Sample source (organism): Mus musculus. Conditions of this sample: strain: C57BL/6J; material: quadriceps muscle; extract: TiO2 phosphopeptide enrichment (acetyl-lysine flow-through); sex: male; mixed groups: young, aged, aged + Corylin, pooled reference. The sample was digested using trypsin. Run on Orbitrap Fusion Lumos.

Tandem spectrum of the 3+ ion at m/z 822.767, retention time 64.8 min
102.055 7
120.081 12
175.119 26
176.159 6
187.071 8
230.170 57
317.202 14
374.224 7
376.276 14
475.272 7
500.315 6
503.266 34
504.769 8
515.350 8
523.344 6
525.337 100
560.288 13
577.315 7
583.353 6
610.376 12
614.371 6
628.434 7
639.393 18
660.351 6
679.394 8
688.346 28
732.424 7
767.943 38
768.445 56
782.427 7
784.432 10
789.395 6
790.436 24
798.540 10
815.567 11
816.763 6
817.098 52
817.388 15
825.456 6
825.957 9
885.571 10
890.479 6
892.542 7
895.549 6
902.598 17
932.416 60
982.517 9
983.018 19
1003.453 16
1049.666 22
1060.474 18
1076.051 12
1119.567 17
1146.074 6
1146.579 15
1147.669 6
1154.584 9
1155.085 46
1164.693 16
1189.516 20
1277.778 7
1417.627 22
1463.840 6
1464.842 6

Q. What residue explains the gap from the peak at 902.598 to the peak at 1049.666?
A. A gap of 147.068 fits phenylalanine (F), residue mass 147.068.

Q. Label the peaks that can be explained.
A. 525.337 -> y7^2, 932.416 -> b7, 230.170 -> intact tag, 768.445 -> y12^2 iso1, 817.098 -> precursor-17^3, 767.943 -> y12^2, 503.266 -> b3, 688.346 -> b5, 175.119 -> y1, 1049.666 -> y7, 1417.627 -> b12, 1189.516 -> b10, 983.018 -> y16^2 iso1, 639.393 -> y9^2, 1060.474 -> b9, 902.598 -> y6, 1164.693 -> y8, 1003.453 -> b8, 817.388 -> b6, 317.202 -> b1, 560.288 -> b4, 120.081 -> imm(F), 815.567 -> y5, 798.540 -> y5-17, 885.571 -> y6-17, 825.957 -> y13^2 iso1, 982.517 -> y16^2, 515.350 -> y2-17, 187.071 -> int. GE, 628.434 -> y3-17, 374.224 -> b2, 475.272 -> a3, 1277.778 -> y9, 102.055 -> imm(E), 732.424 -> y11^2, 660.351 -> a5, 789.395 -> a6, 816.763 -> precursor-18^3, 825.456 -> y13^2, 1464.842 -> y11 iso1, 1463.840 -> y11, 1147.669 -> y8-17

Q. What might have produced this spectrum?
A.
1) [TMT6plex]-SGEGQEDAGELDFSGLLK[TMT6plex]R (very high)

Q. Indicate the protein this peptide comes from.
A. Myosin-binding protein C, slow-type (Mybpc1, A0A571BEN1), residues 165 to 183.

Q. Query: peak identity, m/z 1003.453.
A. m/z 1003.453 = b8; the first 8 residues (SGEGQEDA), charge 1+.

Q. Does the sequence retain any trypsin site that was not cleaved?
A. Uncut after K18; total 1.